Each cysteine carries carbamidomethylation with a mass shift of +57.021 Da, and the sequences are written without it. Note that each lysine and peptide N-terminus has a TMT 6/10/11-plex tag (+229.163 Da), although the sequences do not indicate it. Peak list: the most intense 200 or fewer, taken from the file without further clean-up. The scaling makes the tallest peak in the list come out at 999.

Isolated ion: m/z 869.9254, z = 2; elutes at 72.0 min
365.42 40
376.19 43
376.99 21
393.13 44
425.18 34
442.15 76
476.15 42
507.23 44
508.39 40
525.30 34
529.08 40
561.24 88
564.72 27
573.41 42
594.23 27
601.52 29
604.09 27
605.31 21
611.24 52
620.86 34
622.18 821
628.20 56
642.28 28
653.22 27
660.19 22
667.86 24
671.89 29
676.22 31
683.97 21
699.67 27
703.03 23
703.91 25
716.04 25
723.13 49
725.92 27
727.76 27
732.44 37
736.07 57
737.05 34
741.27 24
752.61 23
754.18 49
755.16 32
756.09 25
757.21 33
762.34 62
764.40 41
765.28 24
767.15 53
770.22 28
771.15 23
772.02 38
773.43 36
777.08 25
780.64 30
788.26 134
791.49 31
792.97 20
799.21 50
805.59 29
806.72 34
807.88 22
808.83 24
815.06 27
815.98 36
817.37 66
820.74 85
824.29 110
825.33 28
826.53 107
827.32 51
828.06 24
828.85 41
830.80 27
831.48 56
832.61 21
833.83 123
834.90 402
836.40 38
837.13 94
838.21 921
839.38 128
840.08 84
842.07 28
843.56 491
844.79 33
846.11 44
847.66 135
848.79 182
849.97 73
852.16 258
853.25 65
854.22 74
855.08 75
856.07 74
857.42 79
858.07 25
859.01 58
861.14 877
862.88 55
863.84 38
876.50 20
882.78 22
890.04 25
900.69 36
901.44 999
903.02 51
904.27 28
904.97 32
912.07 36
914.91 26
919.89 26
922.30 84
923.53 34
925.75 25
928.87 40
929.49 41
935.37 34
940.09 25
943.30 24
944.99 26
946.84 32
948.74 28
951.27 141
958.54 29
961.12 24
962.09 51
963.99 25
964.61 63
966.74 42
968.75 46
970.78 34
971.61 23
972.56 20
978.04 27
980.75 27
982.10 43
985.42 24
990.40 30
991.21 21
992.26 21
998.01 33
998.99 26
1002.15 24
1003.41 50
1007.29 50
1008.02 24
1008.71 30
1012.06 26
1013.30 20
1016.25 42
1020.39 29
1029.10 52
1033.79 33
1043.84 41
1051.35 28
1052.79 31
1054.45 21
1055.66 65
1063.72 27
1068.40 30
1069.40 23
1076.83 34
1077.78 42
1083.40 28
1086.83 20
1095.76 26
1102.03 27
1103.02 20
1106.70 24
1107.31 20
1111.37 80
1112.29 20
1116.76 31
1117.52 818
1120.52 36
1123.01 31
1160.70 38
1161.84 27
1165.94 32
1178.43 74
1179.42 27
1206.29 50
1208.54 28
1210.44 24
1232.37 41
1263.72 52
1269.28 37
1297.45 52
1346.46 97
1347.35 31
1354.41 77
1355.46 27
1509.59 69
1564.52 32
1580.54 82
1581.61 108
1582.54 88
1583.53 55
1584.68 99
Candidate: YNDTDLCWGPLR - 0.99
Elemental formula: C74[13C]4H116N19[15N]O23S
Monoisotopic mass: 1737.8347 Da
Precursor mass error: +0.9 ppm
Share of listed intensity explained: 40%
Bonds covered: 8 of 11
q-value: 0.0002
Source protein: Transmembrane protein 104 (Tmem104, Q3TB48)
Species: Mus musculus
Precursor neutral mass: 1737.836 Da
Fragment ions: y4 442.15 | y5 628.20 | y6 788.26 | y7 901.44 | y9 1117.52 | y11 1346.46 | b1 393.13 | b2 507.23 | b3 622.18 | b5 838.21 | b6 951.27 | b7 1111.37 | b8 1297.45 | b9 1354.41 | a3 594.23 | p-H2O++ 861.14 | b5 isotope 839.38 | b7 isotope 1112.29 | y11 isotope 1347.35 | b9 isotope 1355.46

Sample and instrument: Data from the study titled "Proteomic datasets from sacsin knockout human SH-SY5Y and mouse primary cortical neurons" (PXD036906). Origin (species): Mus musculus. The digestion used trypsin. Dissociation method: CID. Fragment masses are of low resolution, good to about 0.5 m/z.